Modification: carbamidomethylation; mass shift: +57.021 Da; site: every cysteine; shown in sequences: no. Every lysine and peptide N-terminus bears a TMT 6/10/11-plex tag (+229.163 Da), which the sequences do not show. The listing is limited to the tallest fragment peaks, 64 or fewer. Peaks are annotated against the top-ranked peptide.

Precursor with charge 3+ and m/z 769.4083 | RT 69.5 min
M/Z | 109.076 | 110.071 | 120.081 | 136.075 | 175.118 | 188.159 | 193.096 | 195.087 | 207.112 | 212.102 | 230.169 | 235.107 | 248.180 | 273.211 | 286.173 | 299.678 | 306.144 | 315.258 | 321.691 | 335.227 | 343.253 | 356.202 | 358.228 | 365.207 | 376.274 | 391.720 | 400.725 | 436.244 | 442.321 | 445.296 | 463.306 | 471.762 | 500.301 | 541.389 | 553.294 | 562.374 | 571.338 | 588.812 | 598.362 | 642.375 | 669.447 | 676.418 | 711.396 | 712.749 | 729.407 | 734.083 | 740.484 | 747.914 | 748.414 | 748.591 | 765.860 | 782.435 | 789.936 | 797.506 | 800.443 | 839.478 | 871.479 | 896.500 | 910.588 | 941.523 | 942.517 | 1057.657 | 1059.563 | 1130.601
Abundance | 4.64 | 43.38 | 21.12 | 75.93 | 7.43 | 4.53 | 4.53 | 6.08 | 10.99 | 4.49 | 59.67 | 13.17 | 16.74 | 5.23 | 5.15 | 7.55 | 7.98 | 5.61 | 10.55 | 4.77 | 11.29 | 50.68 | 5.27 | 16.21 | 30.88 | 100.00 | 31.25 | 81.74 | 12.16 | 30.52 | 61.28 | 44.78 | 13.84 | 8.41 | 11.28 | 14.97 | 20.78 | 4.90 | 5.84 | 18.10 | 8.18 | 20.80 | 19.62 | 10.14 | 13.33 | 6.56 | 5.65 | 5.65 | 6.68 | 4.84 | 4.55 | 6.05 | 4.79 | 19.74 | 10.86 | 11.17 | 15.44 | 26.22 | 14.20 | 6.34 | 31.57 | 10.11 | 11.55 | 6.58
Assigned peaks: 136.075: immonium Y; 230.169: whole tag; 273.211: a1; 306.144: int AAY; 358.228: b2; 376.274: y1; 445.296: y2-H2O; 463.306: y2; 500.301: b4; 562.374: y3; 571.338: b5; 642.375: b6; 676.418: y4; 711.396: b7-H2O; 729.407: b7; 782.435: b8-H2O; 800.443: b8; 839.478: y5; 871.479: b9; 896.500: y6; 942.517: b10; 1059.563: y7; 1130.601: y8
Top hit: AGAAAASAAAYAAYGYNVSK (99%)
Formula: C98[13C]8H162N24[15N]2O31; Theoretical neutral mass: 2305.2108 Da; Precursor mass error: -3.4 ppm; Matched intensity: 44%; Cleavages seen: 16 of 19; Observed mass: 2305.203 Da

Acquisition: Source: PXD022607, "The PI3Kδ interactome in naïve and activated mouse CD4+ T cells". In terms of species, the sample is from Mus musculus. Proteolytic enzyme: trypsin. Spectra were recorded on Q Exactive Plus using HCD fragmentation.